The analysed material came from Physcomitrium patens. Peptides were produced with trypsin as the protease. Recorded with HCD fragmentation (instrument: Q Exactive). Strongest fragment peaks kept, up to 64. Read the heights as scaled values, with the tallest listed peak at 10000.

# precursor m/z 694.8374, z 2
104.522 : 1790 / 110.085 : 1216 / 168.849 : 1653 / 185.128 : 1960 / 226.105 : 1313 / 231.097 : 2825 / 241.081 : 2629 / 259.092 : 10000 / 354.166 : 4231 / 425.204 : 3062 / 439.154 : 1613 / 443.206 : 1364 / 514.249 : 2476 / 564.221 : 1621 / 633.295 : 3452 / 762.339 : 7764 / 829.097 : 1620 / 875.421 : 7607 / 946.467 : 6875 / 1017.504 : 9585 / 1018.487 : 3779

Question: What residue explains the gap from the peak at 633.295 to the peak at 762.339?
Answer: Spacing 129.044 -> glutamate (E), residue mass 129.043.

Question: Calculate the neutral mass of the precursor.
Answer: The m/z less the proton mass (1.00728), all multiplied by 2, is 1387.660 Da.

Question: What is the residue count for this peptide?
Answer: Length: 13 residues.

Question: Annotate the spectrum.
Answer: y6 633.295, y7 +E 762.339, y8 +I 875.421, y9 +A 946.467, y10 +A 1017.504, b2 +EE 259.092, b5 +IAA 514.249, b2-H2O 241.081, b3-H2O 354.166, b4-H2O 425.204, a2 231.097, internal IA 185.128

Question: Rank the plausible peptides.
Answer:
1. EEIAAIENGEASR | very high

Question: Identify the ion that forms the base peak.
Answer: The ion b2 gives the peak at m/z 259.092; it corresponds to the first 2 residues (EE), charge 1+.